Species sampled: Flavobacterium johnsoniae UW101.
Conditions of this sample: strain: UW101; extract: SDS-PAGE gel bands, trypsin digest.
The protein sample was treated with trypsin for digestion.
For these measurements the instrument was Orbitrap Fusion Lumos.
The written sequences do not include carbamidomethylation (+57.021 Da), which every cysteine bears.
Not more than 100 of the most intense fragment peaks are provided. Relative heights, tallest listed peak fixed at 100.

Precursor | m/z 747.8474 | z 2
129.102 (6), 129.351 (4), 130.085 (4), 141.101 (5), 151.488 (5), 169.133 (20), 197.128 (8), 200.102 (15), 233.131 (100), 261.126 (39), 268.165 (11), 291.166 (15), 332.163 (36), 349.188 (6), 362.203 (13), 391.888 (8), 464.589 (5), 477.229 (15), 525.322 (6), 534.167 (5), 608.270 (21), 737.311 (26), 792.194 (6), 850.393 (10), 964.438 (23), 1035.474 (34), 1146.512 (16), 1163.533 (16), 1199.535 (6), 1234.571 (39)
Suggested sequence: M(+15.99)IAQANIEMDASGK - confident
PTMs: oxidation on M1
Elemental formula: C60H103N17O23S2
Precursor mass error: -3.5 ppm
Matched intensity: 85%
Cleavages seen: 10 of 13
Protein's organism: Flavobacterium johnsoniae
Assigned peaks: 129.10 is y1-H2O; 130.09 is y1-NH3; 197.13 is b2-CH4SO; 200.10 is internal-AQ; 233.13 is a2; 261.13 is b2; 268.17 is b3-CH4SO; 291.17 is y3; 332.16 is b3; 362.20 is y4; 477.23 is y5; 608.27 is y6; 737.31 is y7; 850.39 is y8; 964.44 is y9; 1035.47 is y10; 1146.51 is y11-NH3; 1163.53 is y11; 1234.57 is y12